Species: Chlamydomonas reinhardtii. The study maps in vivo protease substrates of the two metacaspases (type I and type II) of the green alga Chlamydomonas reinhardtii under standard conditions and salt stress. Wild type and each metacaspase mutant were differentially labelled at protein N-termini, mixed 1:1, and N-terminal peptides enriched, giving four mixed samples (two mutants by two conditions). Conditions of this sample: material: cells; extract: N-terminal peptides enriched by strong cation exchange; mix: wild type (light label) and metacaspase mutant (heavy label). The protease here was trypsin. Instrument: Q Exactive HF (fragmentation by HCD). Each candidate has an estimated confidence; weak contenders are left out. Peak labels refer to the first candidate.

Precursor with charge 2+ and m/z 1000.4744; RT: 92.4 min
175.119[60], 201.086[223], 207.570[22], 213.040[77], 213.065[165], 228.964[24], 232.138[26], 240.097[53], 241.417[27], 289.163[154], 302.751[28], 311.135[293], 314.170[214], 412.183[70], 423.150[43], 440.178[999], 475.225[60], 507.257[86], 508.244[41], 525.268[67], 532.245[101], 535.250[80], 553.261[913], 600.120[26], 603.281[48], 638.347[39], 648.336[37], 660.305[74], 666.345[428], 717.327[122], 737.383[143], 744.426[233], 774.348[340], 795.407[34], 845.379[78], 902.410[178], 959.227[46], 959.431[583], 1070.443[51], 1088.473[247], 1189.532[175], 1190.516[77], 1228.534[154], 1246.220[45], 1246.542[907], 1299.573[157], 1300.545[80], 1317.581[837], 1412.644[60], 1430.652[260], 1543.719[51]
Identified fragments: 175.12 is y1, 232.14 is y2, 289.16 is y3, 475.23 is y5, 532.25 is y6, 603.28 is y7, 660.31 is y8, 717.33 is y9, 774.35 is y10, 845.38 is y11, 902.41 is y12, 959.43 is y13, 1088.47 is y14, 1189.53 is y15, 1246.54 is y16, 1317.58 is y17, 1430.65 is y18, 1543.72 is y19, 1070.44 is y14-18, 1228.53 is y16-18, 1299.57 is y17-18, 1300.55 is y17-17, 1412.64 is y18-18, 240.10 is b2-17, 311.14 is b3-17, 440.18 is b4-17, 553.26 is b5-17, 666.35 is b6-17, 737.38 is b7-17, 201.09 is int(AE), 314.17 is int(AEL)
Match: QQAELLAGTEGGAGGGAGGEGGR
ID confidence: 99%
PTMs: none
Bonds covered: 18 of 22
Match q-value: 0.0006
Protein: Uncharacterized protein (CHLRE_03g189605v5, A0A2K3DY83)
Residues the ladder does not order: Q1-E4, G19-E20